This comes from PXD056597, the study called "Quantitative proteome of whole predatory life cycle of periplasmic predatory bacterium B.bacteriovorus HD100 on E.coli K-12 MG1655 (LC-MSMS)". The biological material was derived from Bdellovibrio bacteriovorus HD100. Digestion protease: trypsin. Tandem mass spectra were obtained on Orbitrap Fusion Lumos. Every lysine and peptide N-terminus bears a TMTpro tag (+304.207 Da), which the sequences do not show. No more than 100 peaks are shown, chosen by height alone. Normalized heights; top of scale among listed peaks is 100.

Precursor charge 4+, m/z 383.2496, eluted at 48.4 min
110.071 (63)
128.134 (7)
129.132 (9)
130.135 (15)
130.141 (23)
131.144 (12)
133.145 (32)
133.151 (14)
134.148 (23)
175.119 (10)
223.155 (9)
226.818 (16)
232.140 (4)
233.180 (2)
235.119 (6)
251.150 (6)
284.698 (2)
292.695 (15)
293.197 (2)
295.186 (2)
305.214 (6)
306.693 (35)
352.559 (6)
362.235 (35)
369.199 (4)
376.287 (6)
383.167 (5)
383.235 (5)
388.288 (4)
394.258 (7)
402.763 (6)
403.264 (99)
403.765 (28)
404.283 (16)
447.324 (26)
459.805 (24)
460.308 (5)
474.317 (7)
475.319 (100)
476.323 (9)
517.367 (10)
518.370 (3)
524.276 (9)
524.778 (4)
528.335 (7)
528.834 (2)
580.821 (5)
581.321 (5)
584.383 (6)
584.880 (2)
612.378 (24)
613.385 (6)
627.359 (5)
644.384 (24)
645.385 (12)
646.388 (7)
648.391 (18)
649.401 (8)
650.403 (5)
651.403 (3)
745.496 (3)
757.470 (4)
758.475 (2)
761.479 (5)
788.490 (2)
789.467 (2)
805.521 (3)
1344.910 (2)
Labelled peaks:
y1 +R	175.119
y4 +PTK	805.521
y4 2+	403.264
y5 2+ +I	459.805
y6 2+ +H	528.335
y6 3+	352.559
b1 +G	362.235
b2 +L	475.319
b3 +H	612.378
b3 2+	306.693
y4-NH3	788.490
y4-H2O 2+	394.258
a2	447.324
a3	584.383
int(LH-CO)	223.155
int(LH)	251.150
Imm-H	110.071
intact tag	305.214
reporter	128.134
reporter	129.132
reporter	130.135
reporter	130.141
reporter	131.144
reporter	133.145
reporter	133.151
reporter	134.148
y4 2+ isotope	403.765
y5 2+ isotope	460.308
b2 isotope	476.323
y6 2+ isotope	528.834
b3 isotope	613.385
Matches:
* GLHIPTKR (99%)
Modified residues: only the fixed ones; Monoisotopic mass: 1528.9699 Da; Share of listed intensity explained: 73%; Cleavages seen: 5 of 7; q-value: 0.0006; Source protein: Glutamate synthase (glt, Q6MKY5); Protein positions: 454-461; Organism: Bdellovibrio bacteriovorus